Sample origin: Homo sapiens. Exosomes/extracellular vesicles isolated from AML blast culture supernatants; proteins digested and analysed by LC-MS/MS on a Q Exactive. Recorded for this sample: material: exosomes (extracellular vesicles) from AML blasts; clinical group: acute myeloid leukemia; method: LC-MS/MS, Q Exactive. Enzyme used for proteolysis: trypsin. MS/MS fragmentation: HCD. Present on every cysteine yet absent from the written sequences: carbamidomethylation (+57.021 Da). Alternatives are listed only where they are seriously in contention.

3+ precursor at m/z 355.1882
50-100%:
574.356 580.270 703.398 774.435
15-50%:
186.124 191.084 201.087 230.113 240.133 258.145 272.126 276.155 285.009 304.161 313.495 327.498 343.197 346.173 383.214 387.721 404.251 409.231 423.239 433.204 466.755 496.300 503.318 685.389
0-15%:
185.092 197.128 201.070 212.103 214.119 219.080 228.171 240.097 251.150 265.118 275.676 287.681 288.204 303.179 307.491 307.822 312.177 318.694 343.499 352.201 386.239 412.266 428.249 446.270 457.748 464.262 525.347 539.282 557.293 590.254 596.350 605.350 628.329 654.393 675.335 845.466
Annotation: 191.084 a2 | 201.070 b2-H2O | 201.087 int AE | 212.103 int SAA-H2O | 219.080 b2 | 228.171 int VK | 230.113 int SAA | 258.145 y2-H2O | 272.126 int AAE | 276.155 y2 | 287.681 y5²⁺ | 343.197 y6-H2O²⁺ | 352.201 y6²⁺ | 386.239 y3-H2O | 387.721 y7²⁺ | 404.251 y3 | 423.239 y8²⁺ | 428.249 int EAVK | 457.748 y9-H2O²⁺ | 466.755 y9²⁺ | 503.318 y4 | 574.356 y5 | 685.389 y6-H2O | 703.398 y6 | 774.435 y7 | 845.466 y8
Leading candidate: MSAAEAVKEK, high, 99%
Modifications: none; Elemental formula: C44H78N12O16S; Mass error: +4.5 ppm; Cleavages seen: 8 of 9; Protein: Desmoplakin (DSP, P15924); Position in protein: 2707-2716; Organism: Homo sapiens; Measured neutral mass: 1062.543 Da